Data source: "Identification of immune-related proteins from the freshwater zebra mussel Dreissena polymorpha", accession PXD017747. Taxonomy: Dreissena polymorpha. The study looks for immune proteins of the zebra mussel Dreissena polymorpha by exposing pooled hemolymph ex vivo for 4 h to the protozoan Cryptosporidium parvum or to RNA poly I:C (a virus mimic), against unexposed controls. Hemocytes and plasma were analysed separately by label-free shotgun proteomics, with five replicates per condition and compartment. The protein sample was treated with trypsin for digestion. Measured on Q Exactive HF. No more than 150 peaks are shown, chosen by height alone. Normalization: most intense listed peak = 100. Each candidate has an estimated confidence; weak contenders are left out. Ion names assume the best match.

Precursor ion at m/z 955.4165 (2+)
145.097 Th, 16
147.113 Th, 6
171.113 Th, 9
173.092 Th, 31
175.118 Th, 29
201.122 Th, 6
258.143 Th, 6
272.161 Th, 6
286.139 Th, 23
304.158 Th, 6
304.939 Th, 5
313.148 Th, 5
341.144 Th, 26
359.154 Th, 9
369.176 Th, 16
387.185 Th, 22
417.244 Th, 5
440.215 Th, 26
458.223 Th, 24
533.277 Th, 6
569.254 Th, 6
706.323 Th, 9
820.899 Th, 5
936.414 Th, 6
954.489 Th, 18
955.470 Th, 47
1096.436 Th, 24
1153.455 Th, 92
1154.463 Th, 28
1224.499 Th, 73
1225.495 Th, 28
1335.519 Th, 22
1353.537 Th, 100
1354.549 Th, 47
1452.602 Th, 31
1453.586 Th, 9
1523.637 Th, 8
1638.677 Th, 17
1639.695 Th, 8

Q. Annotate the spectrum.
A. 1353.537: y11, 1153.455: y9, 1224.499: y10, 1354.549: y11 M+1, 173.092: b2, 1452.602: y12, 175.118: y1, 1154.463: y9 M+1, 1225.495: y10 M+1, 440.215: b5-H2O, 1096.436: y8, 458.223: b5, 286.139: internal AVD, 387.185: b4, 1335.519: y11-H2O, 1638.677: y14, 369.176: b4-H2O, 145.097: a2, 171.113: internal AV, 706.323: y5, 1523.637: y13, 936.414: y7, 304.158: y2, 272.161: b3, 417.244: y3

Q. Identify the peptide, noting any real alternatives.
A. TAVDAVEAGC[+57.0215]TEC[+57.0215]ELER, 99%